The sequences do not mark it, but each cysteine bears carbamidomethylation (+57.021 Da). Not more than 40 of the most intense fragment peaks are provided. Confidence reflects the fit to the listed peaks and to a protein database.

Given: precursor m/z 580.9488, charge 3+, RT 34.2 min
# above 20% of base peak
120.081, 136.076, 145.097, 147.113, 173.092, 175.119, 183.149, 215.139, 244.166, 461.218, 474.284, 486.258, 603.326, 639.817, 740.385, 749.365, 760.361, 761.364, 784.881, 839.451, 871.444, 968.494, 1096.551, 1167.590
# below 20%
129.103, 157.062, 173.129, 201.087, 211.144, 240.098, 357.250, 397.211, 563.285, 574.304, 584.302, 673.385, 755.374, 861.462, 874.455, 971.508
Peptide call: TASGEQAQEVHEWIR
How sure: 0.99
Modifications: none
Formula: C74H113N23O26
Share of listed intensity explained: 44%
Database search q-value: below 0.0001
Residues whose order the peaks leave open: T1-A2, S3-Q6, W13-I14
Peaks accounted for: 145.097: a2, 173.092: b2, 175.119: y1, 474.284: y3, 584.302: y9^2, 603.326: y4, 639.817: y10-NH3^2, 740.385: y5, 784.881: y13^2, 839.451: y6, 968.494: y7, 1096.551: y8, 1167.590: y9

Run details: The protein sample was treated with trypsin for digestion. Ions fragmented via HCD.